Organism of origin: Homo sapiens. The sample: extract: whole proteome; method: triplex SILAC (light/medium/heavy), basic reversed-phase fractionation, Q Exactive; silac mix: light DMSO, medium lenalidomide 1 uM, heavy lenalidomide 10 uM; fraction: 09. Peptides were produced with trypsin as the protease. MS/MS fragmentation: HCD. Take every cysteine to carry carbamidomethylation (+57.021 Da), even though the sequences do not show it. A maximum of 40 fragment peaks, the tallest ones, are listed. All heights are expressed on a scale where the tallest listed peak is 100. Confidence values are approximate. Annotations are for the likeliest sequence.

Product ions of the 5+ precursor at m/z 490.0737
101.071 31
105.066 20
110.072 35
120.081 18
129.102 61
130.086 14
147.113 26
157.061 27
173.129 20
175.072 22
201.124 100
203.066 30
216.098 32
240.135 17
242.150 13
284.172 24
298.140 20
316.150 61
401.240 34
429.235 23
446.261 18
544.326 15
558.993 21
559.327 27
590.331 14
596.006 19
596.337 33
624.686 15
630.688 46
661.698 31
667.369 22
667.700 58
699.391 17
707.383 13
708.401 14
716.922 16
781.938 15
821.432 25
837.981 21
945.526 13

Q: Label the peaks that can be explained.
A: y1 = 147.113, y2 = 284.172, y4 = 544.326, y5 = 707.383, y6 = 821.432, y9^2+ = 596.337, y11^2+ = 716.922, y13^2+ = 837.981, y13^3+ = 558.993, y15^2+ = 945.526, y15^3+ = 630.688, b2 = 201.124, b3 = 316.150, b4 = 429.235, y1-H2O = 129.102, y1-NH3 = 130.086, y11-NH3^2+ = 708.401, b3-H2O = 298.140, a2 = 173.129, a4 = 401.240, SD-CO internal = 175.072, SD internal = 203.066, QS internal = 216.098, IQ internal = 242.150, Q immonium = 101.071, H immonium = 110.072, F immonium = 120.081, y13^3+ 13C = 559.327

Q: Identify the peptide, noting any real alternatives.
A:
1. ISDIQSQLEKLIEKNYFLHK (confident, 99%)

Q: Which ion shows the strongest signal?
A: Identity of m/z 201.124: b2 - the first 2 residues (IS), charge 1+.

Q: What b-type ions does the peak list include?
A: b2, b3 and b4.